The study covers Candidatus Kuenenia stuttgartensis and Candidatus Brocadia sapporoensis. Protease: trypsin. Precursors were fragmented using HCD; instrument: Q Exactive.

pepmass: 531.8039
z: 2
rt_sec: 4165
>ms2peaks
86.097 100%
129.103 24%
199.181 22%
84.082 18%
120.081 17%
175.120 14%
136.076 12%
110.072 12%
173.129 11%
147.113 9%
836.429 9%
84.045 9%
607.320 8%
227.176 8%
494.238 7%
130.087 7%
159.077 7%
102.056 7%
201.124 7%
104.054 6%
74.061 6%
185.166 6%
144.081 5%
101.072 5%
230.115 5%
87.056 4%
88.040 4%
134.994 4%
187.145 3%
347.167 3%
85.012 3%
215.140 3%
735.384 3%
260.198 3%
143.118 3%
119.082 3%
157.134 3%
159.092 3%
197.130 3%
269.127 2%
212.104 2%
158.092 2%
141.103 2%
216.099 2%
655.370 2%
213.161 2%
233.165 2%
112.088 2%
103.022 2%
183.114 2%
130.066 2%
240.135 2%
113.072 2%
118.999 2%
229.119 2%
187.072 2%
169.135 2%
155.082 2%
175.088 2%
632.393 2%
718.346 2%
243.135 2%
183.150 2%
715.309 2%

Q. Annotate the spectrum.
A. y1 175.12, y3 347.17, y4 494.24, y5 607.32, y6 735.38, y7 836.43, b2 227.18, y1-NH3 158.09, a2 199.18, LT-CO internal 187.15, LT-H2O internal 197.13, TQ-H2O internal 212.10, LT internal 215.14, TQ internal 230.12, imm(T) 74.06, imm(Q-NH3) 84.05, imm(L/I) 86.10, imm(D) 88.04, imm(Q) 101.07, imm(R-NH3) 112.09, imm(F) 120.08

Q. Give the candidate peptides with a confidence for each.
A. LLTQLFGDR
Reliability: 99%

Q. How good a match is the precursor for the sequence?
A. The calculated m/z equals 531.8007; accordingly, the error equals +5.9 ppm.